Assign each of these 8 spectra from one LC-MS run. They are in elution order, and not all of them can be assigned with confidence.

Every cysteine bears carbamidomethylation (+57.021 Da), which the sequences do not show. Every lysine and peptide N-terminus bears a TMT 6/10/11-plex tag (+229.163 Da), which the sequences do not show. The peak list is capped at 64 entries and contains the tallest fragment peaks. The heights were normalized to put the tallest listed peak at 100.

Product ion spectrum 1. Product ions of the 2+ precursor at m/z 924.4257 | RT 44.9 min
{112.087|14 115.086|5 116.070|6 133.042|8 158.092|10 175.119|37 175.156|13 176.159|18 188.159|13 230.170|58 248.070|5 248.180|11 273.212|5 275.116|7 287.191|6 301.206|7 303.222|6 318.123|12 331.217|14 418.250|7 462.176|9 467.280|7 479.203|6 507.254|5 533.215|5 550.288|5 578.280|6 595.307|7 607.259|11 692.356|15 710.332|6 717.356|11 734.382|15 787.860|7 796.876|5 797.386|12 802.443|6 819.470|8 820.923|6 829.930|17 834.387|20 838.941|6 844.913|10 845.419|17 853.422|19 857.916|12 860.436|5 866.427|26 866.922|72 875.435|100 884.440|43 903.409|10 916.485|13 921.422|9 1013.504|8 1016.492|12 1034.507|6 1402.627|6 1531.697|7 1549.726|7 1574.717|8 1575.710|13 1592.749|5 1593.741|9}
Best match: TSCRLS(+79.97)GGLGAGSCR, firm, 99%
Mods: phosphorylation on S6
Chemical formula: C66[13C]4H124N24[15N]O27PS2
Theoretical neutral mass: 1846.8382 Da
Explained intensity: 45%
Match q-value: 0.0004
Peaks accounted for:
175.119  y(1)
479.203  y(4)
607.259  y(6)
834.387  y(9)
331.217  b(1)
418.250  b(2)
578.280  b(3)
734.382  b(4)
158.092  y(1)-17
318.123  y(2)-17
462.176  y(4)-17
533.215  y(5)-17
903.409  y(10)-98
1016.492  y(11)-98
710.332  y(14)-98^2+
717.356  b(4)-17
916.485  b(6)-98
303.222  a(1)
550.288  a(3)
875.435  precursor-98^2+
112.087  imm R-17
133.042  imm C(cam)
230.170  intact tag

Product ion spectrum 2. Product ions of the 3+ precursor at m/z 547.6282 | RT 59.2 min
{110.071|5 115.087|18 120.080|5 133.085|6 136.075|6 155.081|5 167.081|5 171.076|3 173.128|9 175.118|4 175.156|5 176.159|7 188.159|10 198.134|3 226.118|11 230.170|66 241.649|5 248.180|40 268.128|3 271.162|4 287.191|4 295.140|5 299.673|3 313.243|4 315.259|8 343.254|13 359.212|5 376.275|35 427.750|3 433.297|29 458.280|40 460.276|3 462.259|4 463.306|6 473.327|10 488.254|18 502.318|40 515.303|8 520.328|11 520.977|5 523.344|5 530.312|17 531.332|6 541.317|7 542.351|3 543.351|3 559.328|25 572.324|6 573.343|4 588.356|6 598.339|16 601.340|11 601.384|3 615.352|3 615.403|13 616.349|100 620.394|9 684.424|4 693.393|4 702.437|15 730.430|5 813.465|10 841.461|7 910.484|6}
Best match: LDTGPQSLS(+79.97)GK, good, 85%; else LDTGPQS(+79.97)LSGK, speculative, 10%
Positional isomers that this scan does not fully resolve.
Mods: phosphorylation on S9
Chemical formula: C62[13C]8H120N15[15N]2O25P
Theoretical neutral mass: 1639.8588 Da
Explained intensity: 60%
Peaks accounted for (top candidate):
376.275  y(1)
433.297  y(2)
343.254  b(1)
458.280  b(2)
559.328  b(3)
616.349  b(4)
841.461  b(6)
502.318  y(3)-98
615.403  y(4)-98
702.437  y(5)-98
541.317  b(3)-18
598.339  b(4)-18
910.484  b(7)-18
315.259  a(1)
531.332  a(3)
588.356  a(4)
813.465  a(6)
155.081  GP internal
226.118  PQ internal
230.170  intact tag

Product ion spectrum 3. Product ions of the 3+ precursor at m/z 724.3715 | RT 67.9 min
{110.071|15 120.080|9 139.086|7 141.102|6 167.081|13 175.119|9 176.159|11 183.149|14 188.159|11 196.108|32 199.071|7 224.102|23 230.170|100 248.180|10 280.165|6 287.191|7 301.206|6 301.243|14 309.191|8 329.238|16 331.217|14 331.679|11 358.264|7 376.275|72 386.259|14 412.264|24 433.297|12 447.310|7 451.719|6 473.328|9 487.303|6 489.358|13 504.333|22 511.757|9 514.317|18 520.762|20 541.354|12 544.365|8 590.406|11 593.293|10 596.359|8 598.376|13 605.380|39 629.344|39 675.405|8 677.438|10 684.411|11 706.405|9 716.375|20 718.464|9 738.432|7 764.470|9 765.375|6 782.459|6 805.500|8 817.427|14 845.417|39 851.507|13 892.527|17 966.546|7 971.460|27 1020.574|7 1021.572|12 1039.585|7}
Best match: GVQDSEGS(+79.97)PISSLTQK, firm, 99%
Mods: phosphorylation on S8
Chemical formula: C83[13C]8H154N21[15N]2O35P
Theoretical neutral mass: 2170.0924 Da
Explained intensity: 47%
Peaks accounted for:
376.275  y(1)
504.333  y(2)
605.380  y(3)
718.464  y(4)
805.500  y(5)
892.527  y(6)
287.191  b(1)
386.259  b(2)
514.317  b(3)
629.344  b(4)
716.375  b(5)
845.417  b(6)
487.303  y(2)-17
971.460  b(8)-98
358.264  a(2)
817.427  a(6)
230.170  intact tag

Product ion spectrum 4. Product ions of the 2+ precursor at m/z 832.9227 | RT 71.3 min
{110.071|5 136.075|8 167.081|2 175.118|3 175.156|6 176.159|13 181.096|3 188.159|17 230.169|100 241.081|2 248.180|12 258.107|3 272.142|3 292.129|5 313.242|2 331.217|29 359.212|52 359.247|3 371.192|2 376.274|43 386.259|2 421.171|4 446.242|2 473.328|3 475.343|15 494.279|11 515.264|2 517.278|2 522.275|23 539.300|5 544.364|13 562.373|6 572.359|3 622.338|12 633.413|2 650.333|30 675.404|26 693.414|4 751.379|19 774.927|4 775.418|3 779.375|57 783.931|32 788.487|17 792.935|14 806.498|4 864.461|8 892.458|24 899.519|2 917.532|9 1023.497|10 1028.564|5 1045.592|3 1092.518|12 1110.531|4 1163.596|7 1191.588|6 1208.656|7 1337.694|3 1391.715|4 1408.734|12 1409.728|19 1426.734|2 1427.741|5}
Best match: EYQELMS(+79.97)VK, firm, 99%
Mods: phosphorylation on S7
Chemical formula: C65[13C]8H120N13[15N]2O24PS
Theoretical neutral mass: 1663.8298 Da
Explained intensity: 75%
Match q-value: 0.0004
Peaks accounted for:
376.274  y(1)
475.343  y(2)
359.212  b(1)
522.275  b(2)
650.333  b(3)
779.375  b(4)
892.458  b(5)
1023.497  b(6)
359.247  y(1)-17
544.364  y(3)-98
675.404  y(4)-98
788.487  y(5)-98
917.532  y(6)-98
1045.592  y(7)-98
1208.656  y(8)-98
1092.518  b(7)-98
1191.588  b(8)-98
331.217  a(1)
494.279  a(2)
622.338  a(3)
751.379  a(4)
864.461  a(5)
783.931  precursor-98^2+
258.107  QE internal
292.129  YQ internal
371.192  QEL internal
421.171  YQE internal
136.075  imm Y
230.169  intact tag

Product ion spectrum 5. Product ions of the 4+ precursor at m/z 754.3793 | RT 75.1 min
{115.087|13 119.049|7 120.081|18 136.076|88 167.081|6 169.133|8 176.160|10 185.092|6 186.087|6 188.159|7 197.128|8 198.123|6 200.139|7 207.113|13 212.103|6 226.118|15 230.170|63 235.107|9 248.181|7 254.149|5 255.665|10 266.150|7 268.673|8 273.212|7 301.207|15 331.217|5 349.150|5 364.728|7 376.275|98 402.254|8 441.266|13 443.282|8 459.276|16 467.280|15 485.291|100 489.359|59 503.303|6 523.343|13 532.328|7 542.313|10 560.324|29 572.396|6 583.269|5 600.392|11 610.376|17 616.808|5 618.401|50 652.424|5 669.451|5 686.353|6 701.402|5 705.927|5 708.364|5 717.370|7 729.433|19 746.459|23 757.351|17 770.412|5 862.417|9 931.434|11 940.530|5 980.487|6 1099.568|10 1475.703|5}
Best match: ATT(+79.97)PPNQGRPDS(+79.97)PVYANLQELK, fair, 80%; else ATT(+79.97)PPNQGRPDSPVY(+79.97)ANLQELK, speculative, 5%
Positional isomers that this scan does not fully resolve.
Peaks accounted for (top candidate):
376.275  y(1)
489.359  y(2)
618.401  y(3)
746.459  y(4)
301.207  b(1)
402.254  b(2)
583.269  b(3)
616.808  b(9)^2+
600.392  y(3)-18
729.433  y(4)-17
364.728  y(4)-18^2+
485.291  b(3)-98
757.351  b(12)-98^2+
273.212  a(1)
169.133  PV-28 internal
186.087  QG internal
197.128  PV internal
207.113  YA-28 internal
212.103  PN internal
235.107  YA internal
349.150  YAN internal
136.076  imm Y
230.170  intact tag

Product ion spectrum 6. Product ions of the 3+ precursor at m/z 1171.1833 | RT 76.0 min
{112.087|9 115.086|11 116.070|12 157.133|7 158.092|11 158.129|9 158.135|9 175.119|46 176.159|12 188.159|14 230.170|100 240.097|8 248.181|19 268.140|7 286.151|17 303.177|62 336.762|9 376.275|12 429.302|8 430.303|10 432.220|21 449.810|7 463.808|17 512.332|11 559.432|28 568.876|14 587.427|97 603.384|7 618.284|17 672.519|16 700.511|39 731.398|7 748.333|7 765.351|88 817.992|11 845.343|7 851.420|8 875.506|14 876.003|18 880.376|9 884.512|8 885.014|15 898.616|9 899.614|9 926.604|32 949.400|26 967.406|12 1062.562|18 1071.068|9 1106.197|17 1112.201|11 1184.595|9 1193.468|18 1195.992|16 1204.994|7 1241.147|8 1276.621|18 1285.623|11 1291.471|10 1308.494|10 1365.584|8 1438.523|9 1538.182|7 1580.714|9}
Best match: KLPEPLS(+79.97)WRSDEEDEDS(+79.97)DFGEEQR, tentative, 60%; else KLPEPLSWRS(+79.97)DEEDEDS(+79.97)DFGEEQR, tentative, 40%
Positional isomers that this scan does not fully resolve.
Peaks accounted for (top candidate):
175.119  y(1)
303.177  y(2)
432.220  y(3)
618.284  y(5)
765.351  y(6)
880.376  y(7)
587.427  b(1)
700.511  b(2)
926.604  b(4)
463.808  b(4)^2+
512.332  b(5)^2+
568.876  b(6)^2+
158.092  y(1)-17
286.151  y(2)-17
748.333  y(6)-17
949.400  y(8)-98
1193.468  y(10)-98
1308.494  y(11)-98
603.384  b(7)-98^2+
817.992  b(10)-98^2+
875.506  b(11)-98^2+
1365.584  b(18)-17^2+
559.432  a(1)
672.519  a(2)
898.616  a(4)
112.087  imm R-17
230.170  intact tag
876.003  b(11)-98^2+ M+1
899.614  a(4) M+1

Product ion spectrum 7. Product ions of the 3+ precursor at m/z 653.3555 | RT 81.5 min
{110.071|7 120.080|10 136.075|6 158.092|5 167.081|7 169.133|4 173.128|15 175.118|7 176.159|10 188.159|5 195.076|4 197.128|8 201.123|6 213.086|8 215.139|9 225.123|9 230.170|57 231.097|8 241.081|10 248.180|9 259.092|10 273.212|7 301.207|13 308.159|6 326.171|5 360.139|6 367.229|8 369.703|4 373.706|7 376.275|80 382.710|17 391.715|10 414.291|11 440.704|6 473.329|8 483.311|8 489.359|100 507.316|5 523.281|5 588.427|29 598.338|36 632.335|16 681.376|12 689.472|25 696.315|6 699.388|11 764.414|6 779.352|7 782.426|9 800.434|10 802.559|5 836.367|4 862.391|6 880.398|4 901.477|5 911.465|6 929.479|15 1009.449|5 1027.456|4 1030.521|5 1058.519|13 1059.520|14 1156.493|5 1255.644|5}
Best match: ALS(+79.97)DTTEELTVIK, firm, 99%
Mods: phosphorylation on S3
Chemical formula: C77[13C]8H147N16[15N]2O31P
Theoretical neutral mass: 1957.0426 Da
Explained intensity: 70%
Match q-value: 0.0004
Peaks accounted for:
376.275  y(1)
489.359  y(2)
588.427  y(3)
689.472  y(4)
802.559  y(5)
301.207  b(1)
414.291  b(2)
696.315  b(4)
1027.456  b(7)
1156.493  b(8)
483.311  b(3)-98
598.338  b(4)-98
699.388  b(5)-98
779.352  b(5)-18
800.434  b(6)-98
880.398  b(6)-18
929.479  b(7)-98
1009.449  b(7)-18
1058.519  b(8)-98
273.212  a(1)
173.128  TV-28 internal
197.128  LT-18 internal
201.123  TV internal
213.086  TE-18 internal
215.139  LT internal
231.097  TE internal
241.081  EE-18 internal
259.092  EE internal
360.139  TEE internal
230.170  intact tag
1059.520  b(8)-98 M+1

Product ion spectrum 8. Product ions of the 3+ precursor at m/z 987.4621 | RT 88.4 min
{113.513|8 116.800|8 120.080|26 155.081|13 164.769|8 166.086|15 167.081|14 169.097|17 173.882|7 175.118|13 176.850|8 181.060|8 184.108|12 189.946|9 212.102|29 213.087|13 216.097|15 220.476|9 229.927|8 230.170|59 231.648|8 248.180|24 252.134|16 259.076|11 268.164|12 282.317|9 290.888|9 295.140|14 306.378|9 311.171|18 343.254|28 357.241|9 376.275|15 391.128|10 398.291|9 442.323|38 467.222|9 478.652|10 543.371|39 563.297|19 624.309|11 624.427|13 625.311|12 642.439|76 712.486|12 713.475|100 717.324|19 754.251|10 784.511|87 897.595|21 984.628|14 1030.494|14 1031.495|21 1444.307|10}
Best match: IVTVAAISQDSNPAT(+79.97)PNVSTNM(+15.99)EEF, tentative, 50%; else IVTVAAISQDS(+79.97)NPATPNVSTNM(+15.99)EEF, speculative, 15%; else IVTVAAISQDSNPATPNVS(+79.97)TNM(+15.99)EEF, speculative, 10%; else IVTVAAISQDSNPATPNVST(+79.97)NM(+15.99)EEF, speculative, 10%
Positional isomers that this scan does not fully resolve.
Peaks accounted for (top candidate):
166.086  y(1)
343.254  b(1)
442.323  b(2)
543.371  b(3)
642.439  b(4)
713.475  b(5)
784.511  b(6)
897.595  b(7)
984.628  b(8)
624.427  b(4)-18
169.097  PA internal
184.108  NP-28 internal
212.102  NP internal
216.097  SQ internal
311.171  PNV internal
391.128  NM(+15.99)E internal
120.080  imm F
230.170  intact tag

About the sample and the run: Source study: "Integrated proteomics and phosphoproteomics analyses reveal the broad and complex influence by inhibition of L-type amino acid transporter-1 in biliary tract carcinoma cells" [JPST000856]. Biological source: Homo sapiens. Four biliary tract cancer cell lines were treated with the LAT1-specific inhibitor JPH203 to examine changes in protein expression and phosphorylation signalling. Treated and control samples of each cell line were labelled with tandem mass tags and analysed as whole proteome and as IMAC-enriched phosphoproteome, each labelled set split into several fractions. Sample details: strain: KKU-213; material: biliary tract cancer cells; extract: IMAC phosphopeptide enrichment. The proteins were cleaved with trypsin. Mass spectrometer: Q Exactive.